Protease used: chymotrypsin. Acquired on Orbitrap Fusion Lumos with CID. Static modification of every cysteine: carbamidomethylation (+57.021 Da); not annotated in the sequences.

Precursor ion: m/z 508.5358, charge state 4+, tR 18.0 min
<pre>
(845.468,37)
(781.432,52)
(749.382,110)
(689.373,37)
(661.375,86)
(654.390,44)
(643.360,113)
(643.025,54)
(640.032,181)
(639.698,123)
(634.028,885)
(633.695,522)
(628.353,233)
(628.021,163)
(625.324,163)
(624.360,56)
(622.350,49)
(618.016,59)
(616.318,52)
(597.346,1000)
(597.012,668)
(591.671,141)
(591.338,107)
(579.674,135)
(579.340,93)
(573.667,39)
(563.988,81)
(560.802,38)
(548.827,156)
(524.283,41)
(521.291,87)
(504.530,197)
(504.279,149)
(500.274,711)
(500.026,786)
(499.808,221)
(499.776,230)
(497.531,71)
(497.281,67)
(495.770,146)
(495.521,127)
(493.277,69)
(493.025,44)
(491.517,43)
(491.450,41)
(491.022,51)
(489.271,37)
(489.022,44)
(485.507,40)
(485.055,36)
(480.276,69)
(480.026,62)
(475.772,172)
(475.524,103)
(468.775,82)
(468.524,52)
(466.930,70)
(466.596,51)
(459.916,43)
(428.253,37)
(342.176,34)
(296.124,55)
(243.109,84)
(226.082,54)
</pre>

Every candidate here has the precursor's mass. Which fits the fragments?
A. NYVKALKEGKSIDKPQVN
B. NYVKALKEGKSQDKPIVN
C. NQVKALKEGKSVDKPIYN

(C)
Match counts for b and y ions: 2 for A, 2 for B and 19 for C.

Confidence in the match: 99%
What each peak is: 597.35: y16³⁺+i, 634.03: b17³⁺+i, 597.01: y16³⁺, 633.70: b17³⁺, 504.53: prec-NH3⁴⁺+i, 640.03: y17³⁺+i, 475.77: b9-H2O²⁺, 625.32: y11²⁺, 548.83: b10²⁺, 504.28: prec-NH3⁴⁺, 579.67: b16³⁺+i, 639.70: y17³⁺, 749.38: y6, 579.34: b16³⁺, 521.29: y14³⁺, 243.11: b2, 563.99: y15³⁺, 466.93: b13³⁺+i, 480.28: y17⁴⁺+i, 480.03: y17⁴⁺, 296.12: y2, 226.08: b2-NH3, 616.32: y11-H2O²⁺, 781.43: y14²⁺, 466.60: b13³⁺, 654.39: b6, 459.92: y12³⁺, 524.28: b5-NH3, 560.80: y10²⁺, 689.37: y12²⁺, 428.25: b12³⁺, 342.18: b3